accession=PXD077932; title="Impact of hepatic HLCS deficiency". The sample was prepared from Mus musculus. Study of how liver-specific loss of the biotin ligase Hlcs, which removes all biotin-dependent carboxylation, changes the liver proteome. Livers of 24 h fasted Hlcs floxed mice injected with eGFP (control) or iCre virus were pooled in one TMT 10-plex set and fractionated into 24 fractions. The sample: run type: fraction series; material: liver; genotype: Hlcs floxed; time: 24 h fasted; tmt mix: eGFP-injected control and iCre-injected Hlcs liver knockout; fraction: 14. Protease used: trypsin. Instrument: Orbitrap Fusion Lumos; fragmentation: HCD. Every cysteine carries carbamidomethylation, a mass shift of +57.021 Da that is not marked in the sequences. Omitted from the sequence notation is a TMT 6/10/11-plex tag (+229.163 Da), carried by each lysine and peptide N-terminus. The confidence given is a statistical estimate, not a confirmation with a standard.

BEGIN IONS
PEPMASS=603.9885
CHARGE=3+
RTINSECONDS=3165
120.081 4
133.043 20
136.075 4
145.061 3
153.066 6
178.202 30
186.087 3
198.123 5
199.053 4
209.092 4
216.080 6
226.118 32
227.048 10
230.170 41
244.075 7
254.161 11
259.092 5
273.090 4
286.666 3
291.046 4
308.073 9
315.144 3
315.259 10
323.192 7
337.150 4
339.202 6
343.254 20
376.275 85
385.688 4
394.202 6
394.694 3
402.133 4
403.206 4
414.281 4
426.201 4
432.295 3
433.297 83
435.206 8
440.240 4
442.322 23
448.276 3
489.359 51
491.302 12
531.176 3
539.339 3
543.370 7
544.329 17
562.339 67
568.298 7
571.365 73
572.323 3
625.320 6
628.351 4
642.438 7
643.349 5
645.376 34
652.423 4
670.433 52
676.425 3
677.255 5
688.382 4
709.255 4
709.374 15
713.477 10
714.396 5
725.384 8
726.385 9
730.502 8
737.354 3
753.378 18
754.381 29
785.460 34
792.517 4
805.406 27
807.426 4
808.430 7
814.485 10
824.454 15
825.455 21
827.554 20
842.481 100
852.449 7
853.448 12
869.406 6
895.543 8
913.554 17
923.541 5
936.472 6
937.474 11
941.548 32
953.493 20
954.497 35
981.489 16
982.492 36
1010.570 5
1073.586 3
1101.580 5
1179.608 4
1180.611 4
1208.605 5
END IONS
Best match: IVEVN[+0.9840]GVCM[+15.9949]EGK
How sure: near certain, 99%
Modifications: deamidation on N5 and oxidation on M9
Theoretical neutral mass: 1808.9418 Da
Error: +1.0 ppm
Intensity explained: 58%
Bond coverage: 11 of 11
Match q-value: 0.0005
Organism: Mus musculus
Measured neutral mass: 1808.944 Da
Identified fragments: 133.043 (immonium C(cam)), 230.170 (cleaved tag), 308.073 (int(CM[+15.9949])), 315.259 (a1), 343.254 (b1), 376.275 (y1), 403.206 (y5-CH4SO^2), 426.201 (y5-H2O^2), 433.297 (y2), 435.206 (y5^2), 442.322 (b2), 543.370 (a3), 544.329 (y3-H2O), 562.339 (y3), 571.365 (b3), 642.438 (a4), 645.376 (y4-CH4SO), 652.423 (b4-H2O), 670.433 (b4), 709.374 (y4), 785.460 (b5), 805.406 (y5-CH4SO), 814.485 (a6), 825.455 (b6-NH3), 842.481 (b6), 869.406 (y5), 913.554 (a7), 923.541 (b7-H2O), 941.548 (b7), 1073.586 (a8), 1101.580 (b8)